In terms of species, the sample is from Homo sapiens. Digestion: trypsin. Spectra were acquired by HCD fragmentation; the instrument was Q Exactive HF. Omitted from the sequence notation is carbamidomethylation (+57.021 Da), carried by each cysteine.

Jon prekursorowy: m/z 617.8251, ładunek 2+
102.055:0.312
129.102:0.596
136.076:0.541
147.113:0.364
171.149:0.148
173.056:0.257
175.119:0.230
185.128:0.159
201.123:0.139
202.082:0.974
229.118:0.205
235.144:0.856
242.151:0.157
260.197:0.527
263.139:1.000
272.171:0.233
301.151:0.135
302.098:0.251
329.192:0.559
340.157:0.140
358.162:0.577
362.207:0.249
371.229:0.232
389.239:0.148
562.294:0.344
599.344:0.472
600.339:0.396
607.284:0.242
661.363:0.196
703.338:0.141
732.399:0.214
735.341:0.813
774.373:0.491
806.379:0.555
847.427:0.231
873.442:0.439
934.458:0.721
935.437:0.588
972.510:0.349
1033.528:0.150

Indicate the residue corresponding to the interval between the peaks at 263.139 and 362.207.
The interval measures 99.068 and matches valine (V), residue mass 99.068.

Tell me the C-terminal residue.
Lysine [K].

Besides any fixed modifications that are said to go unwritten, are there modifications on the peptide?
No, none to report.

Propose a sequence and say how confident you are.
VYVVAENQQGK
Assignment confidence: firm, 99%

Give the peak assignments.
- 102.06: imm. E
- 129.10: y1-H2O
- 136.08: imm. Y
- 147.11: y1
- 235.14: a2
- 263.14: b2
- 362.21: b3
- 703.34: y6
- 774.37: y7
- 873.44: y8
- 972.51: y9

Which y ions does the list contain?
y1, y6, y7, y8 and y9.

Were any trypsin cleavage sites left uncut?
Count: 0.